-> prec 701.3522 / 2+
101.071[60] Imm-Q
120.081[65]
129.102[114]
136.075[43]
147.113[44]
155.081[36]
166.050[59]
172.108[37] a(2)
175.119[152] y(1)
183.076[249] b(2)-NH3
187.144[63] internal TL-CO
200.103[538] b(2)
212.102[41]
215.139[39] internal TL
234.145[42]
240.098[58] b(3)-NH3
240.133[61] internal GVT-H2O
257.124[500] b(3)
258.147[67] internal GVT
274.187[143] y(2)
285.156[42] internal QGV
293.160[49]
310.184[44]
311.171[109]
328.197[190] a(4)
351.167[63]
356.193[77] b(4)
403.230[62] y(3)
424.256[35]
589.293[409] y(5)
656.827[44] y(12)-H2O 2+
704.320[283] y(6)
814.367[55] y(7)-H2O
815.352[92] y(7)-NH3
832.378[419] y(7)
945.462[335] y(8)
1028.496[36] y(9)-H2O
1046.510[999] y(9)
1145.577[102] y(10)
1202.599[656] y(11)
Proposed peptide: AQGVTLQDGEEVR, 0.99
Chemical formula: C57H96N18O23
Matched intensity: 89%
Backbone bonds with an ion: 10 of 12
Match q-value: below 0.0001
Residues whose order the peaks leave open: A1-Q2, G9-E10

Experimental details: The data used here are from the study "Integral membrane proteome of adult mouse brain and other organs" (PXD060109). The origin of the sample is Mus musculus. Conditions of this sample: genotype: wild type; material: kidney; extract: integral membrane fraction (carbonate-extracted); time: adult. The protease here was trypsin.